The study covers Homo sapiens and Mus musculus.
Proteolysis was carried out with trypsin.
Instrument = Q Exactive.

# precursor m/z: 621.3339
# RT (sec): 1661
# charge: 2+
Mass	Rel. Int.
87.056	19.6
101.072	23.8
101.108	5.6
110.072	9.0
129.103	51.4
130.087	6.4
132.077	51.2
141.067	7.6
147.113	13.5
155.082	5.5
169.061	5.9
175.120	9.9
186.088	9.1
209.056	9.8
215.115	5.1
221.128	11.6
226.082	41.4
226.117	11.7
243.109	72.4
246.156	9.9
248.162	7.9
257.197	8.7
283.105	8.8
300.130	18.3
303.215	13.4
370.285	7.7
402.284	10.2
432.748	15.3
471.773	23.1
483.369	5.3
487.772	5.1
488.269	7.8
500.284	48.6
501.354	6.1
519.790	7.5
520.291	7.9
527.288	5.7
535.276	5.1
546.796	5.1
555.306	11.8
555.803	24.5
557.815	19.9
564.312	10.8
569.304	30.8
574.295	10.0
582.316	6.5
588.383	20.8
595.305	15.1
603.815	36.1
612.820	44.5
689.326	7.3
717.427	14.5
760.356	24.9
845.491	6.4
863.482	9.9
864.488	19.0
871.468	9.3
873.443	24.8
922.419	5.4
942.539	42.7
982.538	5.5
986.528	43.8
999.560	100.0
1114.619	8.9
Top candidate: NQGPQESVVRK (near certain)
Monoisotopic mass: 1240.6524 Da | Matched intensity: 59% | Backbone bonds with an ion: 10 of 10 | Measured neutral mass: 1240.653 Da
Annotated peaks: 87.056 (a1), 101.072 (imm(Q)), 101.108 (imm(K)), 129.103 (y1-H2O), 130.087 (y1-NH3), 147.113 (y1), 155.082 (internal GP), 186.088 (internal QG), 215.115 (a2), 226.082 (b2-NH3), 226.117 (internal PQ), 243.109 (b2), 283.105 (b3-NH3), 300.130 (b3), 303.215 (y2), 402.284 (y3), 471.773 (y8^2), 500.284 (y9^2), 501.354 (y4), 555.306 (y10-H2O^2), 555.803 (y10-NH3^2), 564.312 (y10^2), 588.383 (y5), 612.820 (parent-NH3^2), 717.427 (y6), 845.491 (y7), 922.419 (b9-NH3), 942.539 (y8), 982.538 (y9-NH3), 999.560 (y9)